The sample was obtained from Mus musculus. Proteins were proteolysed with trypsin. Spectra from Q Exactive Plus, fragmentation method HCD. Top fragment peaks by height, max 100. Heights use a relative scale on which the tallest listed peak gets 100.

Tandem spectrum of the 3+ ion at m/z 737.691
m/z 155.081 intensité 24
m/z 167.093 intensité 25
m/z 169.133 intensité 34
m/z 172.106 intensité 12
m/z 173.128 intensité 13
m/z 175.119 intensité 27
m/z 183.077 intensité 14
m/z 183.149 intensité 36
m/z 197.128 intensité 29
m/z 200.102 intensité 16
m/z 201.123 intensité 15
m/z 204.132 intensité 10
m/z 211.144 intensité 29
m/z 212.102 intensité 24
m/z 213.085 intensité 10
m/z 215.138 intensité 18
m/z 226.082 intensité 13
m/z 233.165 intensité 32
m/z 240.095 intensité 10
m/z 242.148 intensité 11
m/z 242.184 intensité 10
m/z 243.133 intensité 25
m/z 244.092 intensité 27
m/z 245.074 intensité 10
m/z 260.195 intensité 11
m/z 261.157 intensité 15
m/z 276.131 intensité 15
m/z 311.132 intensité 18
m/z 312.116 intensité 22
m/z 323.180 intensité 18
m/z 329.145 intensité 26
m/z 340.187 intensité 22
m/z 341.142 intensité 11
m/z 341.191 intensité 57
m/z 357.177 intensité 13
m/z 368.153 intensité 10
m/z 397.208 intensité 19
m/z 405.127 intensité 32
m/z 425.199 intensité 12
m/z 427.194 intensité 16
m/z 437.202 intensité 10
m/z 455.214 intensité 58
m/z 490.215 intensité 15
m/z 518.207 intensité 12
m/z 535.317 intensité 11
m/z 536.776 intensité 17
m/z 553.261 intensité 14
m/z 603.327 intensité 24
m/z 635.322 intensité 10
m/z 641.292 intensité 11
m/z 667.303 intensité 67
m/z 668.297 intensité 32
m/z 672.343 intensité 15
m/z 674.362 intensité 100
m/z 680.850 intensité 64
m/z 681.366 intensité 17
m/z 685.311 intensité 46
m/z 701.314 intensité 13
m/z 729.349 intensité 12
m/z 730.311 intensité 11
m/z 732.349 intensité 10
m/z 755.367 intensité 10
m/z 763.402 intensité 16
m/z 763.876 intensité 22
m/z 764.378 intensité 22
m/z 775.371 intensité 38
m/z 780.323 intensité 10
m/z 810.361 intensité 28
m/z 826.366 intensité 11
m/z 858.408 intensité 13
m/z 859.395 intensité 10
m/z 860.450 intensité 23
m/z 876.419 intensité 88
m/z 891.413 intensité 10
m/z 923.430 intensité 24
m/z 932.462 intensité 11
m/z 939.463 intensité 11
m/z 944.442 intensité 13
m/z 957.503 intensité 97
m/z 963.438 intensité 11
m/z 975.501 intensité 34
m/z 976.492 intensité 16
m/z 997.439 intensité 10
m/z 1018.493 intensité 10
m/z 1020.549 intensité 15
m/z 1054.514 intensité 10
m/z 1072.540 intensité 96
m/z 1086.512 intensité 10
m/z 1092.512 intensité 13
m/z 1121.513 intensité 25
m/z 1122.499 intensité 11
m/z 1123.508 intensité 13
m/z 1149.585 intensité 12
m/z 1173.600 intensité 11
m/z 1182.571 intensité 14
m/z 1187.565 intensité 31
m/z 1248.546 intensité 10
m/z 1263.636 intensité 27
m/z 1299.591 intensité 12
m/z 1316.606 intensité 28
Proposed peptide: QAEIENPLEDPVTGDYVHK(cam)
Posterior probability: 35%
Other possibilities: QAEIENPLEDPVTGDYVH(cam)K - 35%; something unlisted - 30%
Fragment assignments, assuming the first:
a2 172.106
b2-NH3 183.077
b2 200.102
y1 204.132
b3-H2O 311.132
b3-NH3 312.116
y2-H2O 323.180
b3 329.145
int(PLE) 340.187
int(ENP) 341.142
y2 341.191
int(IEN) 357.177
b4-NH3 425.199
int(PLED) 455.214
y9^2+ 536.776
b5-H2O 553.261
y4 603.327
b6-H2O 667.303
b6-NH3 668.297
b6 685.311
y5-NH3 701.314
y13-NH3^2+ 755.367
y13^2+ 763.876
y13^2+ iso1 764.378
y6 775.371
y7-H2O 858.408
y7-NH3 859.395
y7 876.419
y8 975.501
y9-H2O 1054.514
y9 1072.540
b10-H2O 1121.513
b10-NH3 1122.499
b10-NH3 iso1 1123.508
y10 1187.565
y11-NH3 1299.591
y11 1316.606